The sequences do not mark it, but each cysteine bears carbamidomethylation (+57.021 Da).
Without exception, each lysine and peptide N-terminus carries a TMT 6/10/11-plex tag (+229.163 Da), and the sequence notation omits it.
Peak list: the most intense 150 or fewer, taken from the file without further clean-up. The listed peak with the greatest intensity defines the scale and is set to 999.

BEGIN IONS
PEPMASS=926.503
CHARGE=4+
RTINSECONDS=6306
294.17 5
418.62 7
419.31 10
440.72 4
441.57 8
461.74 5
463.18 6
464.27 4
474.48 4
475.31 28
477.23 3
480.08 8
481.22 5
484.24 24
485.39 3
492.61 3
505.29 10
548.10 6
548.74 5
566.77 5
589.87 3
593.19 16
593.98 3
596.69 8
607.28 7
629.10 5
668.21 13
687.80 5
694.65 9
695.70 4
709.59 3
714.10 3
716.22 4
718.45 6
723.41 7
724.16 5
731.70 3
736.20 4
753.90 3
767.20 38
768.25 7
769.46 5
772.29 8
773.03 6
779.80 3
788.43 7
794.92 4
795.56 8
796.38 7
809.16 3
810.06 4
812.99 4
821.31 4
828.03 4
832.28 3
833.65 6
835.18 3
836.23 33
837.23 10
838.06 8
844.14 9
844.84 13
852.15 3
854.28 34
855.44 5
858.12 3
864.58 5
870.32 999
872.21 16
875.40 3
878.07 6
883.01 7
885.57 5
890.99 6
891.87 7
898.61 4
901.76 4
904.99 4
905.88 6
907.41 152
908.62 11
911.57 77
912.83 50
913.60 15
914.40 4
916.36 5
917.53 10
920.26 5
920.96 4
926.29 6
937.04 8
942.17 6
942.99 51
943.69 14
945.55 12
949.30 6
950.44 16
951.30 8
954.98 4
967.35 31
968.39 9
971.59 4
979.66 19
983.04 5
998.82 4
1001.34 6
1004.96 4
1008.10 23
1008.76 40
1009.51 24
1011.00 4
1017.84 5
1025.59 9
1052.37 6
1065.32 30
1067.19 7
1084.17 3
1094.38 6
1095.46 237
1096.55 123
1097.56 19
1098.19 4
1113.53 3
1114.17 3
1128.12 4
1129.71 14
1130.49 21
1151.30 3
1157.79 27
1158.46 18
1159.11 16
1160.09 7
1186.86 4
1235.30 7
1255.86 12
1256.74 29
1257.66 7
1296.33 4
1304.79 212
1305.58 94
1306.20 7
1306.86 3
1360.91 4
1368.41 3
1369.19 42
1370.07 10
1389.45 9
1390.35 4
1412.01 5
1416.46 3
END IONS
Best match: QFYVSIQPPVGELMAPVFMSENEFKK
Match probability: 0.99
Next best: n/a
Modifications: only the fixed ones; Monoisotopic mass: 3701.9810 Da; Explained intensity: 65%; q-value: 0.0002; Protein's organism: Mus musculus; Residues the ladder does not order: Q1-V4, P8-V10, G11-M14, P16-N22, E23-K26
Peak labels:
ion	m/z
b6++	484.24
b4	767.20
b4 13C	768.25
b5-H2O	836.23
b5-H2O 13C	837.23
b5	854.28
b5 13C	855.44
y19+++	870.32
y11++	907.41
y20+++	912.83
y12++	942.99
b6	967.35
b6 13C	968.39
y4	1009.51
b7	1095.46
b7 13C	1096.55
y16++	1157.79
y19++	1304.79
y20++	1369.19

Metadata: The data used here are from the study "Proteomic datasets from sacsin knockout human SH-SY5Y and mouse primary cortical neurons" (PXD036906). The sample was obtained from Mus musculus. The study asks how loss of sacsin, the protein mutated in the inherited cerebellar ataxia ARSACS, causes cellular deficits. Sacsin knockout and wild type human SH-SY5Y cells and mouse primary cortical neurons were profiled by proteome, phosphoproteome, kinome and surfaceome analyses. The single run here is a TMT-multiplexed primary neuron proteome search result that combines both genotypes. The enzyme used for digestion was trypsin. Fragmentation type: CID. MS2 resolution: low (0.5 m/z tolerance).